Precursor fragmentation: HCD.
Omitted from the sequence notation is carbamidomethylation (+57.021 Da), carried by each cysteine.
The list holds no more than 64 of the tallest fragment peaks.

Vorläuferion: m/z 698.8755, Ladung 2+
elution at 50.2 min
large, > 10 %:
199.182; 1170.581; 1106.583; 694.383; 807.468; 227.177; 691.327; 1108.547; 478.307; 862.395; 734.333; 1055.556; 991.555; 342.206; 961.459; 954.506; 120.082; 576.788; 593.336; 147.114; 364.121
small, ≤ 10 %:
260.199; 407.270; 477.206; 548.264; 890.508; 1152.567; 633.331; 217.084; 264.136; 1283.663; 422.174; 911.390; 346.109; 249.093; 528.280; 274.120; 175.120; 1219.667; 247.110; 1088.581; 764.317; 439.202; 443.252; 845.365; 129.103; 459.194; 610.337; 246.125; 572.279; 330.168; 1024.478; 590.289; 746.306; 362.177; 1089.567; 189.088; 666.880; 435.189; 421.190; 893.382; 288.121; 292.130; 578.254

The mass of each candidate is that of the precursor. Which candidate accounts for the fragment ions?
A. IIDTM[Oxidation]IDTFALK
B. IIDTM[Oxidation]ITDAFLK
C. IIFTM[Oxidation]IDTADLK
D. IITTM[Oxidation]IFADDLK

B, that is, IIDTM[Oxidation]ITDAFLK.

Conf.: 99%
Labelled peaks:
120.082 imm(F)
129.103 y1-H2O
147.114 y1
189.088 DT-CO internal
199.182 a2
217.084 DT internal
227.177 b2
249.093 TM[Oxidation] internal
260.199 y2
288.121 TDA internal
330.168 IDT internal
342.206 b3
346.109 DTM[Oxidation]-H2O internal
362.177 TM[Oxidation]I internal
364.121 DTM[Oxidation] internal
407.270 y3
435.189 TDAF internal
443.252 b4
477.206 IDTM[Oxidation] internal
478.307 y4
528.280 y9²⁺
572.279 b5-H2O
576.788 y10-H2O²⁺
590.289 b5
593.336 y5
633.331 y11-H2O²⁺
666.880 prec-CH4SO²⁺
694.383 y6
807.468 y7
890.508 y8-CH4SO
954.506 y8
991.555 y9-CH4SO
1055.556 y9
1106.583 y10-CH4SO
1152.567 y10-H2O
1170.581 y10
1219.667 y11-CH4SO
1283.663 y11